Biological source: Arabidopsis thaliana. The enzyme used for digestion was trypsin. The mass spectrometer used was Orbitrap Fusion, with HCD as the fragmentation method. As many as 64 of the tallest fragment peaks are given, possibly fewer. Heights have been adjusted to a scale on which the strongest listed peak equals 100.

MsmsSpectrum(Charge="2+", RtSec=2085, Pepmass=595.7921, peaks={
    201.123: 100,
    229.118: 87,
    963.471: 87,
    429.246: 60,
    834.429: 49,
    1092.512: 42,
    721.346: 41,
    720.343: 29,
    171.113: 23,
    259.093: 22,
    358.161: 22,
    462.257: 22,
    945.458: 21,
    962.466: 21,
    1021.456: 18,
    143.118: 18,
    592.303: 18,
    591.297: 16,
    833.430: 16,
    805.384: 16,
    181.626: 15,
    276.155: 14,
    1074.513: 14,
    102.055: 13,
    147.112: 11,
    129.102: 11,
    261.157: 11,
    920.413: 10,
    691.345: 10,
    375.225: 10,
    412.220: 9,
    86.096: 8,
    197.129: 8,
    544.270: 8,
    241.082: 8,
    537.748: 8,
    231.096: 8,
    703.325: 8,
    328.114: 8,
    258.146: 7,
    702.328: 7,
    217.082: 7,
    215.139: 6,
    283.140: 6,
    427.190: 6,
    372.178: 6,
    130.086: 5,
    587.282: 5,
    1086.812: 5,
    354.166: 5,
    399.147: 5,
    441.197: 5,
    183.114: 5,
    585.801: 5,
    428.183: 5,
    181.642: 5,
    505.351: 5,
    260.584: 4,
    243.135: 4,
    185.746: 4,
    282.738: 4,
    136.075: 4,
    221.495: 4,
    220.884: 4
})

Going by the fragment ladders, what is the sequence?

The precursor has m/z 595.7921 and charge 2+, which gives a neutral mass of 1189.570 Da.

y ladder, read from the C-terminal end, beginning with water plus a proton (19.018):
y1 147.112: +128.094 = K
y2 276.155: +129.043 = E
y3 375.225: +99.070 = V
y4 462.257: +87.032 = S
y5 591.297: +129.040 = E
y6 720.343: +129.046 = E
y7 833.430: +113.087 = L/I
y8 962.466: +129.036 = E
Step from the final y ion to the whole peptide (MH+): 228.11 = a gap, perhaps D + L/I, or E + V, or M + P

b ions, from the N-terminus, starting at a proton (1.007):
b2 229.118: +228.111 = a gap, perhaps D + L/I, or E + V, or M + P
b3 358.161: +129.043 = E

These singly charged ions give only part of the sequence: [228.111]ELEESVEK. L stands for leucine or isoleucine, which have the same mass.

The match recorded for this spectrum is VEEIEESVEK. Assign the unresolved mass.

Gap 228.111 -> VE (228.111)
Peptide mass: 1189.571 Da (calculated).

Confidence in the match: 0.99
Matched peaks:
  86.096 L/I immonium
  102.055 E immonium
  129.102 y1-H2O
  130.086 y1-NH3
  147.112 y1
  201.123 a2
  229.118 b2
  258.146 y2-H2O
  276.155 y2
  354.166 EEI-H2O internal
  358.161 b3
  372.178 EEI internal
  375.225 y3
  462.257 y4
  537.748 y9-NH3^2
  587.282 p-NH3^2
  591.297 y5
  702.328 y6-H2O
  703.325 y6-NH3
  720.343 y6
  833.430 y7
  945.458 y8-NH3
  962.466 y8